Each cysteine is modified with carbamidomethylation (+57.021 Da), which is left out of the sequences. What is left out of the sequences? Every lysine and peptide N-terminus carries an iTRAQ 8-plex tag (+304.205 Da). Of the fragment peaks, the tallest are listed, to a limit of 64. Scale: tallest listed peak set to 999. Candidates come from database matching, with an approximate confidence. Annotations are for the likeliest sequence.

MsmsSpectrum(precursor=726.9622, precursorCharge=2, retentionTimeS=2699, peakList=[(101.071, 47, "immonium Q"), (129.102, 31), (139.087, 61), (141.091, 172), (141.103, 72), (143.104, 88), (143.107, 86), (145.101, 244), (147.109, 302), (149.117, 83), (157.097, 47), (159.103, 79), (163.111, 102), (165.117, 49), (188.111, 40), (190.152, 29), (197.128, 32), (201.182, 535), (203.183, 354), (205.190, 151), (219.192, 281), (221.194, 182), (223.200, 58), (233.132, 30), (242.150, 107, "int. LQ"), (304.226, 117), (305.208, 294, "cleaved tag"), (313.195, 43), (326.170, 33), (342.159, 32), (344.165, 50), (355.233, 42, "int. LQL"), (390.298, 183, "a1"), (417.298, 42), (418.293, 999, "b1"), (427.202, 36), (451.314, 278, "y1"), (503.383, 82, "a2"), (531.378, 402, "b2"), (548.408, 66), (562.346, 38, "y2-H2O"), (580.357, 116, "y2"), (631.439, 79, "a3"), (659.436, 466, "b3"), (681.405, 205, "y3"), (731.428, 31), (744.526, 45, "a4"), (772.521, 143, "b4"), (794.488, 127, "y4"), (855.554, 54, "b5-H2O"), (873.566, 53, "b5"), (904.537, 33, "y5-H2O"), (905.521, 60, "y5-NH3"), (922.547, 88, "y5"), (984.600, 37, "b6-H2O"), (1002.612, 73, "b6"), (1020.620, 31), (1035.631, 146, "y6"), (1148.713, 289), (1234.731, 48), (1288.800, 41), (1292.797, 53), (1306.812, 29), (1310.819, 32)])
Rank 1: LLQLTEK
ID confidence: 99%
Precursor error: -5.1 ppm
Share of listed intensity explained: 51%
Protein: Spectrin beta chain (SPTBN1, A0A8C2XT25)
Protein positions: 2028-2034
Taxon: Capra hircus
Observed mass: 1451.910 Da
Residues whose order the peaks leave open: none

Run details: This one is from Capra hircus. Recorded for this sample: strain: Anhui white goat; material: ovary; itraq mix: prepubertal and pubertal ovaries. The digestion used trypsin. Note that the instrument was Q Exactive HF.